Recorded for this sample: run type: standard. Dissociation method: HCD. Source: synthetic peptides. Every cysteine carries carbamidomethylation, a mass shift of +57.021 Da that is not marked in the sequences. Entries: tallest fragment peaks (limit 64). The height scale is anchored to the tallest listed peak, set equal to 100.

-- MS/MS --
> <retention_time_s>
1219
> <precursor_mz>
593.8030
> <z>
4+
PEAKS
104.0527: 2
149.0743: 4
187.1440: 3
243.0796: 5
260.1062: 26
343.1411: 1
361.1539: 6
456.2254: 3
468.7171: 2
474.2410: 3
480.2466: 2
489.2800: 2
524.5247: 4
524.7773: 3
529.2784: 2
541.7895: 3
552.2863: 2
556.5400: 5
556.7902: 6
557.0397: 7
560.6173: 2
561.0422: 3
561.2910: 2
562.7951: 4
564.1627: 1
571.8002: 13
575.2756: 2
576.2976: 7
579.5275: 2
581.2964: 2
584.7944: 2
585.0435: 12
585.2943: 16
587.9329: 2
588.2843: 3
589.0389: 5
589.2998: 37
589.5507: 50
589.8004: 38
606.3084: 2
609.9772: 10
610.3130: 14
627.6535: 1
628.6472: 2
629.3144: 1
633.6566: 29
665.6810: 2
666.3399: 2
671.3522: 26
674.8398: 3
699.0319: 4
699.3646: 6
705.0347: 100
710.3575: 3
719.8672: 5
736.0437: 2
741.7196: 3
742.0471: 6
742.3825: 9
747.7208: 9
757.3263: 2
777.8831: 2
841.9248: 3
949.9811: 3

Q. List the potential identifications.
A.
* MQTLATGHLAHEGSSPHKLSGGR (0.99)

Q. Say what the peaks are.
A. imm(M) 104.05; b2-NH3+ 243.08; b2+ 260.11; b3-H2O+ 343.14; b3+ 361.15; b4-H2O+ 456.23; b4+ 474.24; y5+ 489.28; y11++ 541.79; y22++++ 561.04; y22++++ isotope 561.29; y17+++ 576.30; b11++ 581.30; precursor-H2O++++ 589.30; precursor-NH3++++ 589.55; precursor-NH3++++ isotope 589.80; y12++ 606.31; y18+++ 609.98; y18+++ isotope 610.31; b18+++ 628.65; y19+++ 633.66; b19+++ 666.34; y20+++ 671.35; y13++ 674.84; y21+++ 705.03; y14++ 710.36; y22+++ 747.72; y19++ 949.98